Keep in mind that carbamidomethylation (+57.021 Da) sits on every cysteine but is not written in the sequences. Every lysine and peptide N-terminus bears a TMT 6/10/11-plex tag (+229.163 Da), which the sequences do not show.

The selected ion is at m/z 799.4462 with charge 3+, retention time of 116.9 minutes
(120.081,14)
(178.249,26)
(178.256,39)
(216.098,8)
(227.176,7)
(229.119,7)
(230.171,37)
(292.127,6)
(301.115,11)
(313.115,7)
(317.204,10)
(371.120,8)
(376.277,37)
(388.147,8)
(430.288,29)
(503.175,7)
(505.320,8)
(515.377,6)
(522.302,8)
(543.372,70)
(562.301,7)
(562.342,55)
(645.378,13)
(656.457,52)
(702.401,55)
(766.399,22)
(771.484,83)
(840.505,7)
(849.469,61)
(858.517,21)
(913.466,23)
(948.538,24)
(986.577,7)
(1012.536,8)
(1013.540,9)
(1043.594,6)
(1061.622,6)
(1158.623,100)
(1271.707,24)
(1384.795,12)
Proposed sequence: SILLDSQGDLLVFGM[Oxidation]GEK - 99%
Mods: oxidation on M15
Elemental formula: C101[13C]8H180N22[15N]2O33S
Calculated mass: 2395.3074 Da
Error: +3.9 ppm
Share of listed intensity explained: 89%
Precursor neutral mass: 2395.317 Da
Order not fixed by the main ion series: G14-M15
Assigned peaks:
376.277: y1
505.320: y2
562.342: y3
766.399: y5
913.466: y6
1012.536: y7
317.204: b1
430.288: b2
543.372: b3
656.457: b4
771.484: b5
858.517: b6
986.577: b7
1043.594: b8
1158.623: b9
1271.707: b10
1384.795: b11
645.378: y4-CH4SO
702.401: y5-CH4SO
849.469: y6-CH4SO
948.538: y7-CH4SO
1061.622: y8-CH4SO
840.505: b6-H2O
515.377: a3
216.098: int SQ
227.176: int IL
229.119: int LD
301.115: int QGD
388.147: int DSQG
120.081: imm F
230.171: whole tag
1013.540: y7 13C

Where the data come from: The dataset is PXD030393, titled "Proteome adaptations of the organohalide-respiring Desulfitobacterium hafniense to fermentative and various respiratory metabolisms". Sample source (organism): Desulfitobacterium hafniense DCB-2. Conditions of this sample: strain: DCB-2; material: cells; extract: OFF-Gel peptide fraction; fraction: 01. The protease here was trypsin. MS instrument: Orbitrap Fusion Lumos | fragmentation: HCD.